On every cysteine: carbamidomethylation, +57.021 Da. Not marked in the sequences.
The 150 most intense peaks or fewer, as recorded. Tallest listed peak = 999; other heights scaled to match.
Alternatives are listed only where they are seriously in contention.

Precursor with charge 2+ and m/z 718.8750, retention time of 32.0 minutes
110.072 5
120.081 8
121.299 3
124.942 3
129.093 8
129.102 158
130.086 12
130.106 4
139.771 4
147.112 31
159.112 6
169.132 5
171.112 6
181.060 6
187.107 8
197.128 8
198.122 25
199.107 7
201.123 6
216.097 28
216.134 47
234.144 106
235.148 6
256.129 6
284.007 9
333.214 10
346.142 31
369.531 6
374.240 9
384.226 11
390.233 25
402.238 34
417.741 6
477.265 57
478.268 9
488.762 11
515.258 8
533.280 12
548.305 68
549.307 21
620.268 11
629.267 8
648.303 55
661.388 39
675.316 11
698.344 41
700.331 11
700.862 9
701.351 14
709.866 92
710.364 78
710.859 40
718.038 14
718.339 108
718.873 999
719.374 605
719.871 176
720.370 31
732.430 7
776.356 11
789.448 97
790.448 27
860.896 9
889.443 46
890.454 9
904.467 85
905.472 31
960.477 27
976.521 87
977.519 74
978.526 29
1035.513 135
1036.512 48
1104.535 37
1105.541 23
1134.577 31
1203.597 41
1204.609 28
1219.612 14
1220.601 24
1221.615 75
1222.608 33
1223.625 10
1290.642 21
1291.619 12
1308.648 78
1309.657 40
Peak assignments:
y1-H2O 129.102
y1-NH3 130.086
y1-H2O 13C 130.106
y1 147.112
int(SV-CO) 159.112
int(SV) 187.107
b2-H2O 198.122
b2-NH3 199.107
int(ASG) 216.097
b2 216.134
y2 234.144
y2 13C 235.148
y3 333.214
int(VMD) 346.142
a4 374.240
b4-H2O 384.226
y4 390.233
b4 402.238
y5 477.265
y5 13C 478.268
b5-H2O 515.258
b5 533.280
y6 548.305
y6 13C 549.307
b6 648.303
y7 661.388
p-H2O^2 709.866
p-H2O^2 13C 710.364
p-H2O^2 13C2 710.859
p^2 718.873
p^2 13C 719.374
p^2 13C2 719.871
p^2 13C3 720.370
y8 732.430
b8 776.356
y9 789.448
y9 13C 790.448
b9 889.443
b9 13C 890.454
y10 904.467
y10 13C 905.472
b10 960.477
y11 1035.513
y11 13C 1036.512
b12 1104.535
b12 13C 1105.541
y12 1134.577
b13 1203.597
b13 13C 1204.609
y13 1221.615
b14 1290.642
y14-NH3 1291.619
y14 1308.648
y14 13C 1309.657
Proposed sequence: KSSVMDGAIASGVSK 99%
Chemical formula: C59H105N17O22S
Monoisotopic mass: 1435.7341 Da
Source protein: WD repeat-containing protein 20 (WDR20, Q8TBZ3)
Location: 446-460
Species: Homo sapiens
Measured neutral mass: 1435.735 Da

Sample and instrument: The origin of the sample is Homo sapiens. Acquired with HCD fragmentation.